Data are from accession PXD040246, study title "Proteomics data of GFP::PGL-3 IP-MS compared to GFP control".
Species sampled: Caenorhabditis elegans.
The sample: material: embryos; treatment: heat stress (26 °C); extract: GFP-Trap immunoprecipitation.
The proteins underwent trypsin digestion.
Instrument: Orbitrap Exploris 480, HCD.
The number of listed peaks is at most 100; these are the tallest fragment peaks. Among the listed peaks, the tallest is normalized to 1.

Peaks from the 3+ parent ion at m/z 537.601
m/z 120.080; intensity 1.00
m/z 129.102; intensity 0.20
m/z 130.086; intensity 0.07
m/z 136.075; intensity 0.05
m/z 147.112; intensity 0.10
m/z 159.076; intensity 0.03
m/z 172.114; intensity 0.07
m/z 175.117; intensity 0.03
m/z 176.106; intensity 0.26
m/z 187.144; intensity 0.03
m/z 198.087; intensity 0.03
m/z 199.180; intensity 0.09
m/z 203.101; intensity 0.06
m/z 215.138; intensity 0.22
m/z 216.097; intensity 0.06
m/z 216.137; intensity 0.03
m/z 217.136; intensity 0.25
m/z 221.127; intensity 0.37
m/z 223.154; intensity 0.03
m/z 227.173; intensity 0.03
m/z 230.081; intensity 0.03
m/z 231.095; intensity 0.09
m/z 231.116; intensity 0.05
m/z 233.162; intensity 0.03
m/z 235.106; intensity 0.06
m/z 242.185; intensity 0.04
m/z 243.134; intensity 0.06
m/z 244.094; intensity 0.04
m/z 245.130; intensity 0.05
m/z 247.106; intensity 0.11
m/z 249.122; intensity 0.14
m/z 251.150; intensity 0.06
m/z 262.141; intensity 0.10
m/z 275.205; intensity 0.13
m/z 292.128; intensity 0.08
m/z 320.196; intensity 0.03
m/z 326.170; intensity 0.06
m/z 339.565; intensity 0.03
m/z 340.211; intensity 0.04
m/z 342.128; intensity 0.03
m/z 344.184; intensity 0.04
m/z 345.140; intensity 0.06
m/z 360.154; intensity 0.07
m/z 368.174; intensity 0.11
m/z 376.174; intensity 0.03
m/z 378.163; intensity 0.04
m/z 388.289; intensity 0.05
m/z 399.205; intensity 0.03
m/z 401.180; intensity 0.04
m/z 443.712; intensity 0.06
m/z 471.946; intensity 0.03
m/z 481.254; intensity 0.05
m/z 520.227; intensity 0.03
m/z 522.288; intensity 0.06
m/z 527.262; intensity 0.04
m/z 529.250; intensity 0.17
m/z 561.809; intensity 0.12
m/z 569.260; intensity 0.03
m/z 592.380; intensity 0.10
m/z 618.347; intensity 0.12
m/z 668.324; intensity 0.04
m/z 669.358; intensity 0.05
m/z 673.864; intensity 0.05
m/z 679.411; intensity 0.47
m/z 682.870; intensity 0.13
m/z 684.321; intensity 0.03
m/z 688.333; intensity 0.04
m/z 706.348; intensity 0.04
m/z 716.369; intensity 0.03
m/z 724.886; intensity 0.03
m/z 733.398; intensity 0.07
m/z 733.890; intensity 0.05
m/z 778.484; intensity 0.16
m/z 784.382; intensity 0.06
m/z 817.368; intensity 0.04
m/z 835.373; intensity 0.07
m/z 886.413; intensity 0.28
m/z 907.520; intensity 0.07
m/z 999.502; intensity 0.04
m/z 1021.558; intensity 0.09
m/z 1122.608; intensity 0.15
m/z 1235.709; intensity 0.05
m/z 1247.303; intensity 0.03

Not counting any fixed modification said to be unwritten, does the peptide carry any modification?
None to report.

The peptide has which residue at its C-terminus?
It is arginine (R).

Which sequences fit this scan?
MIMVHLPFDQHSR (90%)

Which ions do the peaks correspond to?
ion	m/z
imm. F	120.08
y1	175.12
a2	217.14
b2	245.13
int(PFD)	360.15
int(MVH)	368.17
b3	376.17
y3	399.21
y7(2+)	443.71
int(IMVH)	481.25
y4	527.26
y7	886.41
y8	999.50

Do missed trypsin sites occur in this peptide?
Missed sites: 0.